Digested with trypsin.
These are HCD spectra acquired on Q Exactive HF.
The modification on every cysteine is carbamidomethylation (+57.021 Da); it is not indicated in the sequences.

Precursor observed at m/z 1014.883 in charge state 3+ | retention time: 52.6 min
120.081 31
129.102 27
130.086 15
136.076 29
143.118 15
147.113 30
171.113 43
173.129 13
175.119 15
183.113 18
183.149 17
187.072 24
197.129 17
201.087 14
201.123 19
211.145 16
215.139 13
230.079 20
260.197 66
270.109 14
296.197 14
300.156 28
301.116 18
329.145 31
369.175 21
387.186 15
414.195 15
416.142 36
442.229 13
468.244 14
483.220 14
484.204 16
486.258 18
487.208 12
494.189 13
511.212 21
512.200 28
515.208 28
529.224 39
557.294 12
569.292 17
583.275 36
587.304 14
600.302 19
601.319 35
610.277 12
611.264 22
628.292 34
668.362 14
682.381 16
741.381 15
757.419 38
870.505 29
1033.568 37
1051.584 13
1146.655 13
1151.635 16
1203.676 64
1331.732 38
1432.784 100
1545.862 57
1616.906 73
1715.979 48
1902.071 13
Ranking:
1. IGENDVITVAESVVAITQGLYIRPEDLK (99%)
PTMs: none
Calculated mass: 3041.6285 Da
Intensity explained: 80%
Observed mass: 3041.627 Da
Stretches of unproven order: I1-G2, T8-V9, A10-E11, S12-V13, P24-D26
Interpreted peaks: 129.102 = y1-18; 130.086 = y1-17; 136.076 = imm Y; 143.118 = a2; 147.113 = y1; 171.113 = b2; 173.129 = internal TV-28; 183.113 = internal TV-18; 187.072 = internal GE; 197.129 = internal IT-18; 201.087 = internal AE; 201.123 = internal TV; 215.139 = internal IT; 230.079 = internal ND; 260.197 = y2; 300.156 = b3; 301.116 = internal GEN; 329.145 = internal NDV; 387.186 = internal VAES; 414.195 = b4; 416.142 = internal GEND; 442.229 = internal NDVI; 486.258 = y4-18; 511.212 = b5-18; 512.200 = b5-17; 529.224 = b5; 600.302 = a6; 601.319 = y5; 610.277 = b6-18; 611.264 = b6-17; 628.292 = b6; 741.381 = b7; 757.419 = y6; 870.505 = y7; 1033.568 = y8; 1051.584 = y19^2+; 1146.655 = y9; 1151.635 = y21^2+; 1203.676 = y10; 1331.732 = y11; 1432.784 = y12; 1545.862 = y13; 1616.906 = y14; 1715.979 = y15; 1902.071 = y17